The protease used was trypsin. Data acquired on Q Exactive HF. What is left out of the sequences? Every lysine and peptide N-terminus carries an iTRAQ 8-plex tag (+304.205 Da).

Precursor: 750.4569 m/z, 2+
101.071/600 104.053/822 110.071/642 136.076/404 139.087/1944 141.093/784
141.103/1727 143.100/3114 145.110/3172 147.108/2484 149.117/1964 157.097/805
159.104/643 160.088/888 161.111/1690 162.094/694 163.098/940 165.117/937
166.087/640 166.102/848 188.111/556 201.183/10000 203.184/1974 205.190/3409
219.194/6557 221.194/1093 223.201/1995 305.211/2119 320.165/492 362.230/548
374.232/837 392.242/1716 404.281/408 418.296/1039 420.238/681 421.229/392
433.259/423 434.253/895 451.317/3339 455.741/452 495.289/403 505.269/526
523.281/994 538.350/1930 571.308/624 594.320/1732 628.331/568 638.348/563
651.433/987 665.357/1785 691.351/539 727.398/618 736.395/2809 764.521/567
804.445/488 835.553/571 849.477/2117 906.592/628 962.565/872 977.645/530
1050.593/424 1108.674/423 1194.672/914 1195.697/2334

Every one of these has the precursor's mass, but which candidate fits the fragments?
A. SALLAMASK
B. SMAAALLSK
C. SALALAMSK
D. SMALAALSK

Select B (SMAAALLSK).

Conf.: 99%
Peak identities:
104.053	Imm-M
305.211	whole tag
392.242	b1
451.317	y1
495.289	a2
505.269	b2-H2O
523.281	b2
538.350	y2
594.320	b3
651.433	y3
665.357	b4
736.395	b5
764.521	y4
835.553	y5
849.477	b6
906.592	y6
962.565	b7
1108.674	y8